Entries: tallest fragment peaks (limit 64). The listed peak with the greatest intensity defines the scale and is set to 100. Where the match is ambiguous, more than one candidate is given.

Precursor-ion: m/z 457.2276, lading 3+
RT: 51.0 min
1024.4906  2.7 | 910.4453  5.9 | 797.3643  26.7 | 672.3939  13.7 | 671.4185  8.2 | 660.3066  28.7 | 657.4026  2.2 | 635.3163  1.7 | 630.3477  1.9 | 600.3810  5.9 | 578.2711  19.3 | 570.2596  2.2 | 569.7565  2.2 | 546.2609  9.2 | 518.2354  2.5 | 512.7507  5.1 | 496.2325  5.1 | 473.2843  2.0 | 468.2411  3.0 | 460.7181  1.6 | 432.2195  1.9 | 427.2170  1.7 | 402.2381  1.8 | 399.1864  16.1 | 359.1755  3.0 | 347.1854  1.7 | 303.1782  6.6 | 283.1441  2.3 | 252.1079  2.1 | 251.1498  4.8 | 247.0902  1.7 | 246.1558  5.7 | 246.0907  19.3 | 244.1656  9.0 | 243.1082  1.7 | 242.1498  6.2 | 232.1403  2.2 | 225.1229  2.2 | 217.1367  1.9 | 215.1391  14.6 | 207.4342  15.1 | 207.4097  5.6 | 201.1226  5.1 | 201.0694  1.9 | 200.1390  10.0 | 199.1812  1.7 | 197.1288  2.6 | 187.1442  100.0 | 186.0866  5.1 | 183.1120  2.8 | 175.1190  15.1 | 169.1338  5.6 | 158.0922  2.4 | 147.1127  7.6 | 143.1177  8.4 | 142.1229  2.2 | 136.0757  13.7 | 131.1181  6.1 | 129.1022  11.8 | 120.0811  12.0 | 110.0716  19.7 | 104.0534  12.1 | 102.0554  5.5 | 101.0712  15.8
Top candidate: TLMNLHNNEAGR (almost certain, 99%)
Mass error: +3.0 ppm; Bonds covered: 10 of 11; Protein match: Protein Wnt-7a (WNT7A, O00755); Location: 178-189; Species: Homo sapiens; Observed mass: 1368.661 Da; Stretches of unproven order: T1-L2
Peak identities: 187.1442 = a2; 660.3066 = y6; 797.3643 = y7; 110.0716 = H immonium; 578.2711 = y10^2; 246.0907 = int. MN; 399.1864 = y7^2; 175.1190 = y1; 215.1391 = b2; 104.0534 = M immonium; 546.2609 = y5; 303.1782 = y3; 910.4453 = y8; 102.0554 = E immonium; 512.7507 = y9^2; 496.2325 = int. MNLH; 251.1498 = int. LH; 359.1755 = int. LMN; 1024.4906 = y9; 197.1288 = b2-H2O; 158.0922 = y1-NH3; 569.7565 = y10-NH3^2; 570.2596 = y10-NH3^2 isotope; 232.1403 = y2; 252.1079 = int. HN; 432.2195 = y4

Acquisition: Organism(s): Homo sapiens. Sample details: strain: OVISE; material: cultured cells; genotype: ARID1A mutant with tet-inducible wild-type ARID1A; treatment: doxycycline (ARID1A induction); dose: 1 µg/ml; time: 96 h; medium: RPMI 1640 with 10% fetal calf serum. Digestion protease: trypsin. The method of fragmentation was HCD.